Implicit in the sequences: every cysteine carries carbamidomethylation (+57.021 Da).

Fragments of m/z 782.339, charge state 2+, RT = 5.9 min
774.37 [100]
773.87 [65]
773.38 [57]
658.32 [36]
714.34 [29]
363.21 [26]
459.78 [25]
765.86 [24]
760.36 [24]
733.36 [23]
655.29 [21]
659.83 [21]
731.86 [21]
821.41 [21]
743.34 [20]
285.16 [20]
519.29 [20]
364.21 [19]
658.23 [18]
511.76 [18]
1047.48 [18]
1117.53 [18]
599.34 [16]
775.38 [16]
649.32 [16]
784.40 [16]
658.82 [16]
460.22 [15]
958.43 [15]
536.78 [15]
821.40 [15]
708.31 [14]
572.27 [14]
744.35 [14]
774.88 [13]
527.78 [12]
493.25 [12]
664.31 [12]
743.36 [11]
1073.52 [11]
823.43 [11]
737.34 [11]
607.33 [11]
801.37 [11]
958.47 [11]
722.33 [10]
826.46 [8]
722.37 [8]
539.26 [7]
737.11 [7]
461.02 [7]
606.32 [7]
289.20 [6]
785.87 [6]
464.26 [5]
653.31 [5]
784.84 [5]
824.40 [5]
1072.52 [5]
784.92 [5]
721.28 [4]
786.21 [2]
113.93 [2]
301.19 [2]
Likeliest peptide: TFNENHTNSTENR
Estimated confidence: 0.99
Molecular formula: C62H94N22O26
Intensity explained: 24%
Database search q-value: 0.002
Species: Saccharomyces cerevisiae
Peptide ends: one end was not made by the enzyme
Order taken from the database: N5-H6, T7-S9, T10-E11, N12-R13
Peaks accounted for:
y2	289.20
b3	363.21
a4	464.26
y4	519.29
y9++	536.78
y11++	658.32
y12++	731.86
b6	743.34
p-H2O++	773.38
y7	821.41
b7-H2O	826.46
y8 or b8	958.43
y9	1072.52

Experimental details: Sample organism: Saccharomyces cerevisiae. Recorded for this sample: strain: BY4741; material: isolated vacuoles; genotype: vps35 deletion; time: stationary phase. Proteolysis: trypsin. Fragment tolerance: 0.5 m/z.